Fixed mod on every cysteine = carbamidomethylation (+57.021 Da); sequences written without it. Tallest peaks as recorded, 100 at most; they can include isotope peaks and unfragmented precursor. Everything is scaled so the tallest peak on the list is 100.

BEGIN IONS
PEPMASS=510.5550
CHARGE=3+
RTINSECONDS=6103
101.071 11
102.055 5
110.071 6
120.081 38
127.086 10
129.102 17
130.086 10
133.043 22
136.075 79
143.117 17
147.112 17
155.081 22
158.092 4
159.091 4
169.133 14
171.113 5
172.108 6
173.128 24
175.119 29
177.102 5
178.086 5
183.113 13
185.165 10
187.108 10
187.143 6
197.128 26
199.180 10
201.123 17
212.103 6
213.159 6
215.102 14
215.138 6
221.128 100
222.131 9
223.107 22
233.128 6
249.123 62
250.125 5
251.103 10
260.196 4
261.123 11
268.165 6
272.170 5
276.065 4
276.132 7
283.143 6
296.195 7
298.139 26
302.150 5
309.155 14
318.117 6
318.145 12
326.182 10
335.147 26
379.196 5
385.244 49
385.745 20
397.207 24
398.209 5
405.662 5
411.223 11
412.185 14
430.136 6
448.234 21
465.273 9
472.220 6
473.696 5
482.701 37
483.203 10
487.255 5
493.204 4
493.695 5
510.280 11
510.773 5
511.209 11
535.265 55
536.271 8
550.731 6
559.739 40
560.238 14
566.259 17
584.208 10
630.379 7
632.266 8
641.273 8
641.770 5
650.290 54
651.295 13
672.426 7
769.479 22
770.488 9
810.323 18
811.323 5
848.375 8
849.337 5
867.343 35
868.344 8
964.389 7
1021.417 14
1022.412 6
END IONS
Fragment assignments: 120.08 -> immonium F; 127.09 -> internal PG-28; 133.04 -> immonium C(cam); 136.08 -> immonium Y; 155.08 -> internal PG; 158.09 -> y1-17; 173.13 -> internal SL-28; 175.12 -> y1; 183.11 -> internal SL-18; 201.12 -> internal SL; 212.10 -> internal GPG; 221.13 -> a2; 222.13 -> a2 M+1; 233.13 -> internal YP-28; 249.12 -> b2; 250.13 -> b2 M+1; 261.12 -> internal YP; 276.07 -> internal CD; 309.16 -> internal PGPG; 318.15 -> internal YPG; 335.15 -> y2; 405.66 -> y6^2; 412.19 -> b3; 430.14 -> internal PGCD; 448.23 -> y3; 473.70 -> y8-18^2; 482.70 -> y8^2; 483.20 -> y8^2 M+1; 535.27 -> y4; 536.27 -> y4 M+1; 550.73 -> y10-18^2; 559.74 -> y10^2; 560.24 -> y10^2 M+1; 566.26 -> b5; 584.21 -> internal PGPGCD; 632.27 -> y11-18^2; 641.27 -> y11^2; 641.77 -> y11^2 M+1; 650.29 -> y5; 651.30 -> y5 M+1; 810.32 -> y6; 811.32 -> y6 M+1; 849.34 -> y7-18; 867.34 -> y7; 868.34 -> y7 M+1; 964.39 -> y8; 1021.42 -> y9; 1022.41 -> y9 M+1
Peptide call: TFYPGPGCDSLCR [0.99]
Mods: only the fixed ones
Share of listed intensity explained: 63%
Protein match: IgGFc-binding protein (FCGBP, Q9Y6R7)
Organism: Homo sapiens
Precursor neutral mass: 1528.643 Da
Residues whose order the peaks leave open: T1-F2

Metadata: Sample source (organism): Homo sapiens. Recorded for this sample: material: colorectal tissue, microdissected cells (FFPE); clinical group: normal mucosa. The method of fragmentation was HCD.